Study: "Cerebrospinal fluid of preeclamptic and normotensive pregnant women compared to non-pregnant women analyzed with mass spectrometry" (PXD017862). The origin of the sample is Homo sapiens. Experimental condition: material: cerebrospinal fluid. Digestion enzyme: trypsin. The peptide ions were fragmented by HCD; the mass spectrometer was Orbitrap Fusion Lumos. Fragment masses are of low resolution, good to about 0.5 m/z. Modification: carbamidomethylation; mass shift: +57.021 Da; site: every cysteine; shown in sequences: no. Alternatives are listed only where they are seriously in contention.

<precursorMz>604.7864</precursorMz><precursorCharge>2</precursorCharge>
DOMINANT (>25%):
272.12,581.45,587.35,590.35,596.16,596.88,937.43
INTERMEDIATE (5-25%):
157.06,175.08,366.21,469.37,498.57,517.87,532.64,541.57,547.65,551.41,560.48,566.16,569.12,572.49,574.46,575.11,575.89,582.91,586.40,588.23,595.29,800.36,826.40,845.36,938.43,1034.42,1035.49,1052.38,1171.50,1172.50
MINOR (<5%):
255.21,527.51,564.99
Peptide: RDHHSTHYR (confident)
Mods: none; Formula: C50H73N21O15; Bonds covered: 4 of 8; From protein: Secretogranin-1 (CHGB, P05060); Species: Homo sapiens; Order taken from the database: H4-Y8
Fragment ions: y1-H2O (157.06); y1 (175.08); b2-NH3 (255.21); b2 (272.12); y7++ (469.37); parent-H2O++ (596.16); y6 (800.36); y7 (937.43); y7 isotope (938.43); y8 (1052.38)